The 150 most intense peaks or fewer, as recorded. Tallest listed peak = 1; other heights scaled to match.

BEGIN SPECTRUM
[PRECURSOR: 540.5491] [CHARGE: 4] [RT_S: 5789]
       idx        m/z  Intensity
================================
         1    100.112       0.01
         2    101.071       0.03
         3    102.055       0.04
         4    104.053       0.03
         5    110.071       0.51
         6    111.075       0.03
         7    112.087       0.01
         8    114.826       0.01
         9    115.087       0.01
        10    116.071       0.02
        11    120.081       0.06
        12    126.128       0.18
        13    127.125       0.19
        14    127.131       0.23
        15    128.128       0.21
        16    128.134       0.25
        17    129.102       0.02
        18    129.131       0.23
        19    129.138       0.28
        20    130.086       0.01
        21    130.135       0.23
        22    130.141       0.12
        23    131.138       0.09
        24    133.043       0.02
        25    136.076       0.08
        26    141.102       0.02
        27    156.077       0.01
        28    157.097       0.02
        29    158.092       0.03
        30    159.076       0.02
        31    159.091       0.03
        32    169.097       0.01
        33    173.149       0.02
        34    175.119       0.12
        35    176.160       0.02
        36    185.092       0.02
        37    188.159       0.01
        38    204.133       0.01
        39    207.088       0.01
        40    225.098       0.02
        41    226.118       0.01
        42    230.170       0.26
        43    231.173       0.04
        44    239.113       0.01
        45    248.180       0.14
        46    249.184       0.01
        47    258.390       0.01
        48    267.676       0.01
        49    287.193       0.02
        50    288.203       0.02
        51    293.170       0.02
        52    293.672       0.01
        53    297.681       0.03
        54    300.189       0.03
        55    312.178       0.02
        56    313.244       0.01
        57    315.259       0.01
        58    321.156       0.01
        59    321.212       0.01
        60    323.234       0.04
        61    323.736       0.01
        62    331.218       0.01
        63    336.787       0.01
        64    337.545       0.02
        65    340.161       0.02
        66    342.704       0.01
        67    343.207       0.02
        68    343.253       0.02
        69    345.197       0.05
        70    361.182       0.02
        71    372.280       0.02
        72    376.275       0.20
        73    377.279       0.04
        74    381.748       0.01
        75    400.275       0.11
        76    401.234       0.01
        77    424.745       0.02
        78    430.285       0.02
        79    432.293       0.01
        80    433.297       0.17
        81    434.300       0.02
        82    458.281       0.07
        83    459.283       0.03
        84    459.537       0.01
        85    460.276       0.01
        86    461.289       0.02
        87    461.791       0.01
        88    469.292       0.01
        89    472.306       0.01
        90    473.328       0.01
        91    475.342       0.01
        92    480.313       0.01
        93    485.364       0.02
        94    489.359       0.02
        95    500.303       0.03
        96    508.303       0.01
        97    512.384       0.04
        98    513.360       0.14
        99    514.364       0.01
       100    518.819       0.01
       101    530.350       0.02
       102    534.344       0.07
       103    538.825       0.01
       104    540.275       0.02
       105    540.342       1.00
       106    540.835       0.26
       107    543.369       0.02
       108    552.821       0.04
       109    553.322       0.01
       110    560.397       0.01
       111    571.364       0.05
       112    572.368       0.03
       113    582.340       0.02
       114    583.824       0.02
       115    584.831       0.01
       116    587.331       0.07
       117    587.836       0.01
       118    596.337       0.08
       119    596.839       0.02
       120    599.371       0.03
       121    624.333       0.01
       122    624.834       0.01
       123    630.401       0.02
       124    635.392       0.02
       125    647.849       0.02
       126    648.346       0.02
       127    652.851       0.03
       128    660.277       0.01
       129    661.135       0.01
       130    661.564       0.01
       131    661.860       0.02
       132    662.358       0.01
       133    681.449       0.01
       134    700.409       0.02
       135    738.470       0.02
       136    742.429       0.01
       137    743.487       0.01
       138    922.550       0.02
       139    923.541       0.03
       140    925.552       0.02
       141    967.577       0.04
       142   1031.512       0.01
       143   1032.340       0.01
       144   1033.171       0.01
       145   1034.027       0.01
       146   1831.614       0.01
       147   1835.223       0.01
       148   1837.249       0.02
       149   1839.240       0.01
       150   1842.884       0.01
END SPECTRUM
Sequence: [+229.1629]-GLIPAGTQHSMMATTGK[+229.1629] (confidence 0.99)
Elemental formula: C87[13C]8H161N23[15N]2O27S2 | Calculated monoisotopic mass: 2158.1644 Da | Precursor error: +1.3 ppm | Bond coverage: 13 of 16 | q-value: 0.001 | Protein's organism: Mus musculus | Measured neutral mass: 2158.167 Da | Order not shown by the fragments: P4-A5, T7-Q8, M12-A13
Assigned peaks: 376.275: y1 +K[+229.1629], 433.297: y2 +G, 534.344: y3 +T, 267.676: y3 2+, 635.392: y4 +T, 287.193: b1 +[+229.1629]-G, 400.275: b2 +L, 513.360: b3 +I, 681.449: b5 +PA, 738.470: b6 +G, 967.577: b8 +TQ, 552.821: b9 2+ +H, 596.337: b10 2+ +S, 661.860: b11 2+ +M, 587.331: b10-H2O 2+, 652.851: b11-H2O 2+, 372.280: a2, 485.364: a3, 141.102: internal PA-CO, 159.076: internal GT, 169.097: internal PA, 207.088: internal HS-H2O, 225.098: internal HS, 226.118: internal PAG, 101.071: Q immonium, 104.053: M immonium, 110.071: H immonium, 230.170: tag ion, 126.128: tag reporter, 127.125: tag reporter, 127.131: tag reporter, 128.128: tag reporter, 128.134: tag reporter, 129.131: tag reporter, 129.138: tag reporter, 130.135: tag reporter, 130.141: tag reporter, 131.138: tag reporter, 111.075: H immonium M+1, 231.173: tag ion M+1, 377.279: y1 M+1, 434.300: y2 M+1, 514.364: b3 M+1, 553.322: b9 2+ M+1, 587.836: b10-H2O 2+ M+1, 596.839: b10 2+ M+1, 662.358: b11 2+ M+1

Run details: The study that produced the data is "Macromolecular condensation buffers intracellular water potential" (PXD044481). organism=Mus musculus. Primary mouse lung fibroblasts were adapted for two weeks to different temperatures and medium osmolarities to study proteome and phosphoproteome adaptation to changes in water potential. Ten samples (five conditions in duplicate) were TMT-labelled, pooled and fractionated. Lysis in urea, Lys-C/trypsin digestion, TMT10plex labelling, pooled, basic pH reverse-phase fractionation into 18 fractions, nanoLC-MS/MS on Q Exactive Plus, data-dependent acquisition. The sample: material: primary lung fibroblasts; tmt channels: control, hypoosmotic, hyperosmotic, low temperature, high temperature (duplicates) mixed in one run. Proteins were proteolysed with trypsin. Spectra were acquired by HCD fragmentation.